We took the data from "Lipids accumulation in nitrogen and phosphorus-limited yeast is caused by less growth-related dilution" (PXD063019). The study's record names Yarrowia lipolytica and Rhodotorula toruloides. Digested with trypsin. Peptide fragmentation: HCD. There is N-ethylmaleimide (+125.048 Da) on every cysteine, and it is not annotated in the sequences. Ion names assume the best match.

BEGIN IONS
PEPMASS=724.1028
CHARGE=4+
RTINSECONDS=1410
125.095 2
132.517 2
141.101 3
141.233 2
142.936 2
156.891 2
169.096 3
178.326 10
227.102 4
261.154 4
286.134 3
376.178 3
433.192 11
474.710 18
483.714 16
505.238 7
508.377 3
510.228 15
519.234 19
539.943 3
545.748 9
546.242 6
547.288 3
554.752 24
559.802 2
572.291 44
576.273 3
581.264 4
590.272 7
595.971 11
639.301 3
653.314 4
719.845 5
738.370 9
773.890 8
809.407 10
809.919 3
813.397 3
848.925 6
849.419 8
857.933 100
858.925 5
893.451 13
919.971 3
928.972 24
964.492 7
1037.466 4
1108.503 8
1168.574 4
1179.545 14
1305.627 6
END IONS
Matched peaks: 261.15: y2+ +NK, 1168.57: y11+, 1305.63: y12+ +H, 653.31: y12++, 738.37: y14++ +AV, 773.89: y15++ +A, 809.41: y16++ +A, 539.94: y16+++, 857.93: y17++ +P, 572.29: y17+++, 893.45: y18++ +A, 595.97: y18+++, 928.97: y19++ +A, 964.49: y20++ +A, 813.40: y25+++, 227.10: b2+ +PE, 376.18: b7++, 433.19: b8++ +N, 483.71: b9++ +T, 1037.47: b10+ +A, 519.23: b10++, 1108.50: b11+ +A, 554.75: b11++, 1179.55: b12+ +A, 590.27: b12++, 576.27: y11-NH3++, 848.93: y17-H2O++, 849.42: y17-NH3++, 919.97: y19-H2O++, 474.71: b9-H2O++, 510.23: b10-H2O++, 545.75: b11-H2O++, 546.24: b11-NH3++, 581.26: b12-H2O++, 719.85: precursor-NH3++++, 141.10: int. AP-CO, 169.10: int. AP
Matches:
#1 PETQHSANTAAAPAAAVHTQQHAGEGVNK: confident
Error: -1.4 ppm | Explained intensity: 90% | Backbone bonds with an ion: 14 of 28 | Specificity: one end was not made by the enzyme